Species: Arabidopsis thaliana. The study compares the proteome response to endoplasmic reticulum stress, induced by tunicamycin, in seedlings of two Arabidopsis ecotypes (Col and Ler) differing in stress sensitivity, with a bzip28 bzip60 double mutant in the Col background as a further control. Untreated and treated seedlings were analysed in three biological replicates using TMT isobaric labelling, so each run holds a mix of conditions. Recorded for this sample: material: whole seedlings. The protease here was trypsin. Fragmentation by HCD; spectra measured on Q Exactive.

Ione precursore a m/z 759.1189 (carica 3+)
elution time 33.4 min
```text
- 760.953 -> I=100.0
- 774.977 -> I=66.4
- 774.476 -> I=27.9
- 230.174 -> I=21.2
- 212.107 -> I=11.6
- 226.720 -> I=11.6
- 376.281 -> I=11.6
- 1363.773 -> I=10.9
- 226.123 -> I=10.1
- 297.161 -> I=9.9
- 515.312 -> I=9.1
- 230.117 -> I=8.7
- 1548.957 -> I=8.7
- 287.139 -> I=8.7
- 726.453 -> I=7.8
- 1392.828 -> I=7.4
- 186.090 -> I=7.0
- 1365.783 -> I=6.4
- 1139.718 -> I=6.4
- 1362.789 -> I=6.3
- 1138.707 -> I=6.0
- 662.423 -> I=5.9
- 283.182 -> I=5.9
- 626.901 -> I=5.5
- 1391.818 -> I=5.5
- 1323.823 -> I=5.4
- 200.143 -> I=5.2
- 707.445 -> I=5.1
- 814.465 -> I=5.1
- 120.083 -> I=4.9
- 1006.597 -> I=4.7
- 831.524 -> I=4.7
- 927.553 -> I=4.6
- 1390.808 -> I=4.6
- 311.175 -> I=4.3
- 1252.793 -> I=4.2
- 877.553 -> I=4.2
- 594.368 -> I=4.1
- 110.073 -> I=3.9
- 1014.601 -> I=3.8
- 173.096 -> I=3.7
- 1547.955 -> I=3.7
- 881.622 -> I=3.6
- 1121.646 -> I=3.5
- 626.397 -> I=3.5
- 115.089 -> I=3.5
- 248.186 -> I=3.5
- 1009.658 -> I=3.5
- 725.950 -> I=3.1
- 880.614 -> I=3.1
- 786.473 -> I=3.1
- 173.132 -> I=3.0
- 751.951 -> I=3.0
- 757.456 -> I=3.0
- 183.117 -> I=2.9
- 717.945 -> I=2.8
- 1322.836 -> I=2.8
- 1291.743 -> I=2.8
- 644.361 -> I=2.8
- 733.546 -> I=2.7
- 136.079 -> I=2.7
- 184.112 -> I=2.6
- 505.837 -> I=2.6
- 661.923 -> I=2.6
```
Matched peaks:
- y1, 376.281
- y2, 733.546
- y3, 880.614
- y4, 1009.658
- y5, 1138.707
- y6^2+, 626.397
- y7, 1322.836
- y7^2+, 661.923
- y8^2+, 725.950
- y9, 1547.955
- y9^2+, 774.476
- b3, 230.117
- y14-18^2+, 1014.601
- b3-18, 212.107
- b4-18, 311.175
- internal-TAN, 287.139
- internal-PQA, 297.161
- imm F, 120.083
- intact tag, 230.174
- y5 iso1, 1139.718
Peptide matches:
- AGTVTANIPQAIEEFK(+229.16)K(+229.16) [99%]
Modified residues: a TMT 6/10/11-plex tag on K16 and a TMT 6/10/11-plex tag on K17
Mass error: +15.8 ppm
Explained intensity: 28%
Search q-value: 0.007
Observed mass: 2274.335 Da